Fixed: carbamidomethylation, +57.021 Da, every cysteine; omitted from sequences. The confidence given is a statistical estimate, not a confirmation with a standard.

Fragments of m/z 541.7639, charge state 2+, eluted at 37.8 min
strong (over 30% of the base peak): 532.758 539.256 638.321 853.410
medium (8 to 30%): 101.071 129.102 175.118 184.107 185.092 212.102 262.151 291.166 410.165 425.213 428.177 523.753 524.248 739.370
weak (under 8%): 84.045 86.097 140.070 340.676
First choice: QTNTVNYSR
Match probability: 0.99
Could also be: nothing close
Precursor mass error: -1.8 ppm; Share of listed intensity explained: 75%; Bond coverage: 7 of 8; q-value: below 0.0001; Observed mass: 1081.513 Da; Residues the ladder does not order: Q1-T2
Marked peaks:
immonium Q-NH3	84.045
a1	101.071
y1	175.118
b2-H2O	212.102
y2	262.151
y3	425.213
b4-NH3	428.177
parent-H2O++	532.758
y4	539.256
y5	638.321
y6	739.370
y7	853.410

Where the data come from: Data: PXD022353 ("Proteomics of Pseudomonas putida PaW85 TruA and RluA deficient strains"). Source organism: Pseudomonas putida KT2440. Cells grown in M9 glucose + casamino acids to mid-log (OD580 ~1.0); whole-cell proteome trypsin digested; label-free LC-MS/MS on Agilent 1200 nanoLC with LTQ Orbitrap XL; MaxQuant/Perseus quantification. Recorded for this sample: strain: PaW85 (KT2440 isogenic); material: whole cells; genotype: rluA deletion; medium: M9 glucose + casamino acids; time: mid-log phase. The digestion used trypsin. Instrument used: LTQ Orbitrap XL.